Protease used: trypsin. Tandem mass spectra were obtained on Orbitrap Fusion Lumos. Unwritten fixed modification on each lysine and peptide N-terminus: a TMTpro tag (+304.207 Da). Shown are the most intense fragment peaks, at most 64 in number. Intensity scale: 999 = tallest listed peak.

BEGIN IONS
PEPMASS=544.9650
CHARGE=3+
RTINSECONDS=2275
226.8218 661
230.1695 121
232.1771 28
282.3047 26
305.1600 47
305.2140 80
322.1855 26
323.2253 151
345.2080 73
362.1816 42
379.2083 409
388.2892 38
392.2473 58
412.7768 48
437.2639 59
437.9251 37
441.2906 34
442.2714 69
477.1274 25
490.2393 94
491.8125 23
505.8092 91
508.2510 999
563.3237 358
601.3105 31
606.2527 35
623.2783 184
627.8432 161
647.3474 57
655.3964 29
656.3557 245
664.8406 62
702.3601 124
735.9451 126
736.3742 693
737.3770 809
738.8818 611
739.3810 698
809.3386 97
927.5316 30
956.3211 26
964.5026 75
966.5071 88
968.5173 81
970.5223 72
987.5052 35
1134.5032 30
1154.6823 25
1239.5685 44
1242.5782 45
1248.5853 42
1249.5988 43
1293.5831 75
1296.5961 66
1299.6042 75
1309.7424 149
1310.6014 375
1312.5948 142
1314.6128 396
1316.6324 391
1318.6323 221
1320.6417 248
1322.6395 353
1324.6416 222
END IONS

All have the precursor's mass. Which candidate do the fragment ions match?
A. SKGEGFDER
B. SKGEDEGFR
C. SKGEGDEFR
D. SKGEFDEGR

B fits best.

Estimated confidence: 0.99
Peak annotations:
- y2, 322.19
- y3, 379.21
- y4, 508.25
- y5, 623.28
- y7, 809.34
- b1, 392.25
- b2^2+, 412.78
- b3^2+, 441.29
- b4^2+, 505.81
- b5^2+, 563.32
- b6^2+, 627.84
- b7^2+, 656.36
- y2-NH3, 305.16
- y3-NH3, 362.18
- y4-H2O, 490.24
- y5-NH3, 606.25
- b7-H2O^2+, 647.35
- tag ion, 305.21